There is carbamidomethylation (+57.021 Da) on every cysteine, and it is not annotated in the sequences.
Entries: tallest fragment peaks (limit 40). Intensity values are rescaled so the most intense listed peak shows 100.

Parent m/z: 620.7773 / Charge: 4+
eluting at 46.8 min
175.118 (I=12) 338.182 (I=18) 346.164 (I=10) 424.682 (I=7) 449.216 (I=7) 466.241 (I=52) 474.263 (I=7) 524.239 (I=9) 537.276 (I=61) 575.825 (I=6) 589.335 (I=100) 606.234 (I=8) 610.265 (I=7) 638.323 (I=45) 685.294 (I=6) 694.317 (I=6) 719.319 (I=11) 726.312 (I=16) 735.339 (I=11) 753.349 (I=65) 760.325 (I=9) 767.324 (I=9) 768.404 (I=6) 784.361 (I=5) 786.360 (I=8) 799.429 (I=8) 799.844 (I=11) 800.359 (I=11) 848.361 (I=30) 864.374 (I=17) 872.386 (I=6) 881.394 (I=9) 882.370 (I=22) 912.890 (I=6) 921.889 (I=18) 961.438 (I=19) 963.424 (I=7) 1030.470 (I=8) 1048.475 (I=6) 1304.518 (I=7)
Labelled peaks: 753.349 (y_6+), 537.276 (y_4+), 466.241 (y_3+), 638.323 (y_5+), 848.361 (b_7+), 961.438 (b_8+), 921.889 (b_15++), 338.182 (y_2+), 864.374 (b_14++), 726.312 (b_12++), 175.118 (y_1+), 799.844 (b_13++), 735.339 (y_6-H2O+), 719.319 (b_6+), 760.325 (y_12++), 881.394 (y_14++), 606.234 (b_5+), 1030.470 (b_9-H2O+), 424.682 (b_7++), 1304.518 (y_10+), 449.216 (y_3-NH3+), 1048.475 (b_9+), 912.890 (b_15-H2O++), 872.386 (y_14-H2O++), 784.361 (b_7-CH4SO+)
What it could be: {"YGM[Oxidation]HTLEISKCDFEDTAQYR": 0.99}
Mods: oxidation on M3 | Chemical formula: C106H158N28O37S2 | Calculated monoisotopic mass: 2479.0784 Da | Mass error: +0.7 ppm | Intensity explained: 68% | Species: Mus musculus | Measured neutral mass: 2479.080 Da

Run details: The material is from Mus musculus. Experimental condition: material: tibialis anterior muscle (pooled); extract: diGly (K-ε-GG) ubiquitin remnant peptide enrichment. Proteolytic enzyme: trypsin. The mass spectrometer used was Orbitrap Fusion Lumos, with HCD as the fragmentation method.